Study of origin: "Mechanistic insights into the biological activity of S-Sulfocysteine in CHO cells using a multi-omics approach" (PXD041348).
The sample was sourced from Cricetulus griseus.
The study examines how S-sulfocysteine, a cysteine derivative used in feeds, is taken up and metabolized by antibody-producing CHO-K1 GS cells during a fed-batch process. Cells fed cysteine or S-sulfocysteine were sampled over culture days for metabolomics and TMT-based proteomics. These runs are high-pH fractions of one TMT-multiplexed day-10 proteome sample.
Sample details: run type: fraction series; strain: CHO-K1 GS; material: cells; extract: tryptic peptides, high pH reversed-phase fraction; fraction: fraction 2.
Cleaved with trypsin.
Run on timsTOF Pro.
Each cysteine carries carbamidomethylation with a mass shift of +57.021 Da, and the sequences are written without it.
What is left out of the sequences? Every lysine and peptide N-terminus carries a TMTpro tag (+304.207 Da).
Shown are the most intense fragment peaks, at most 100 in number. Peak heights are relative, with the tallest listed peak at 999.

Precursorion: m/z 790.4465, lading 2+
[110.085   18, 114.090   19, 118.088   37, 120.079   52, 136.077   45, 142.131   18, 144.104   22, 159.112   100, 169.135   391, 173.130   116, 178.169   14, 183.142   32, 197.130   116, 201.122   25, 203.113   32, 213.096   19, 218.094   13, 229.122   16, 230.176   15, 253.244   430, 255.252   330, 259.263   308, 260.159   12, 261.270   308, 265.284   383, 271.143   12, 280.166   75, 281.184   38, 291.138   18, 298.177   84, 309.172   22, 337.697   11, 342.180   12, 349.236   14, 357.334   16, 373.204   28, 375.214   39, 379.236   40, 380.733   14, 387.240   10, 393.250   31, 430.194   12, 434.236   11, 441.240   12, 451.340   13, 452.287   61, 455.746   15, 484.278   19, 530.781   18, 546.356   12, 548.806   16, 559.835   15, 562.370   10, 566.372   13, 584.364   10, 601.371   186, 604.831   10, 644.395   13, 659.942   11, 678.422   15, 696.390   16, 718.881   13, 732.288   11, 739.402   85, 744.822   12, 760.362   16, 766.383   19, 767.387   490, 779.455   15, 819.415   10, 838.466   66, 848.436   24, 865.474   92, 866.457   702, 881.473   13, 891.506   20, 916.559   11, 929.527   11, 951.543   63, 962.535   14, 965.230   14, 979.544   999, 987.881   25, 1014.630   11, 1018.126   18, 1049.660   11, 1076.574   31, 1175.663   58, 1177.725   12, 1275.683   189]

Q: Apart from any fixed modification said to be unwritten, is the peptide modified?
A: No.

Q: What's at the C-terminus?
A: That is valine (V).

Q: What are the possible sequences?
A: FADEVIPVTVSV
Assignment confidence: good, 95%

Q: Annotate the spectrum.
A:
118.09: y1
120.08: imm. F
280.17: internal PVT-H2O
298.18: internal PVT
452.29: b1
484.28: internal PVTVS
767.39: b4
838.47: a5
848.44: b5-H2O
866.46: b5
951.54: a6
979.54: b6
1076.57: b7
1175.66: b8

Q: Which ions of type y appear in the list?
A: y1.

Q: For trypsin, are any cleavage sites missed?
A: None were missed.

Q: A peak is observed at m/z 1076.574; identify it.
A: m/z 1076.574 is identified as b7, representing the first 7 residues (FADEVIP), charge 1+.

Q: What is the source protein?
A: Acetyl-CoA acetyltransferase, mitochondrial (Acat1, G3I0C8), residues 228 to 239.